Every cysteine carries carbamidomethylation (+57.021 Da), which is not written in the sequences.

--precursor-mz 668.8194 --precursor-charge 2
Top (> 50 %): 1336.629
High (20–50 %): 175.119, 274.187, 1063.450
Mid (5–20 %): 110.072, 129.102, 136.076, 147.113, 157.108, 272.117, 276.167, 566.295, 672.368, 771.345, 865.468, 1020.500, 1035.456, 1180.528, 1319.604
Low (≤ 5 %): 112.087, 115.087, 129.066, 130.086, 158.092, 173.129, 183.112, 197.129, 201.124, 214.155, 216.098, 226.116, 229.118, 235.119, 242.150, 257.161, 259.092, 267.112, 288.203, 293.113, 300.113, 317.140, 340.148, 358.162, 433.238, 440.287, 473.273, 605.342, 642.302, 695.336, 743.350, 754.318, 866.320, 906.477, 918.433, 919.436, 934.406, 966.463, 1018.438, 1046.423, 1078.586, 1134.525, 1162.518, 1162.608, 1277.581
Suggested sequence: RCPVEEYEVR (99%)
Modifications: only the fixed ones | Theoretical neutral mass: 1335.6241 Da | Cleavages seen: 7 of 9 | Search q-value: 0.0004 | Precursor neutral mass: 1335.624 Da | Residues whose order the peaks leave open: P3-E5
Fragment ions: 112.087 is imm. R-NH3; 136.076 is imm. Y; 157.108 is y(1)-H2O; 158.092 is y(1)-NH3; 175.119 is y(1); 257.161 is y(2)-NH3; 274.187 is y(2); 300.113 is b(2)-NH3; 317.140 is b(2); 340.148 is int. VEE-H2O; 358.162 is int. VEE; 566.295 is y(4); 642.302 is b(5); 695.336 is y(5); 743.350 is a(6); 754.318 is b(6)-NH3; 771.345 is b(6); 934.406 is b(7); 1020.500 is y(8); 1035.456 is a(8); 1046.423 is b(8)-NH3; 1063.450 is b(8); 1134.525 is a(9); 1162.518 is b(9); 1180.528 is y(9); 1336.629 is precursor

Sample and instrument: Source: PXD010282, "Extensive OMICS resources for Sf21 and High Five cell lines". Species listed for the study: Spodoptera frugiperda and Trichoplusia ni. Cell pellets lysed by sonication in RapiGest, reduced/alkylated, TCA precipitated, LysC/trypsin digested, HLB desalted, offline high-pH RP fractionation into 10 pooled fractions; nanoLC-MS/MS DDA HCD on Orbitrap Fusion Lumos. The sample: strain: Sf21; material: cells; extract: tryptic peptides, high pH reversed-phase prefractionated; method: MaxQuant Andromeda peak list, HCD FTMS. enzyme=trypsin. Charge deconvolution was applied to those fragments whose charge was readable.